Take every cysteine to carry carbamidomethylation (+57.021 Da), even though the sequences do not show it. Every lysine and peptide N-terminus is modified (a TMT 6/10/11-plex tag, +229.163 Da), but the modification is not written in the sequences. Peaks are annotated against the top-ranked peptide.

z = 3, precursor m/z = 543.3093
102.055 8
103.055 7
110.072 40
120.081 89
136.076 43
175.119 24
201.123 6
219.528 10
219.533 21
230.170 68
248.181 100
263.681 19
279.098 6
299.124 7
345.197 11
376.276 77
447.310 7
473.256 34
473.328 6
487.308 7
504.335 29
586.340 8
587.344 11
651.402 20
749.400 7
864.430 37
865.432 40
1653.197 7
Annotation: y1 376.276 | y2 504.335 | y3 651.402 | b1 345.197 | b2 473.256 | b3 586.340 | b4 749.400 | b5 864.430 | y2-NH3 487.308 | int. YD 279.098 | imm(F) 120.081 | imm(Y) 136.076 | cleaved tag 230.170 | b5 isotope 865.432
Assignment: DQIYDIFQK - high
Mods: only the fixed ones | Chemical formula: C70[13C]8H120N14[15N]2O21 | Monoisotopic mass: 1626.9023 Da | Species: Homo sapiens | Stretches of unproven order: none

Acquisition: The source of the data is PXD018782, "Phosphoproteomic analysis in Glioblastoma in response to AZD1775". The sample was prepared from Homo sapiens. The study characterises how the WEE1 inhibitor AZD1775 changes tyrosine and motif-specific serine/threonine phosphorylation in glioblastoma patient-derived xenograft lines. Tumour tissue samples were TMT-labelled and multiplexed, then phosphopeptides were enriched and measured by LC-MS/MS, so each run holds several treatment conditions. Digestion protease: trypsin. Spectra were acquired by HCD fragmentation.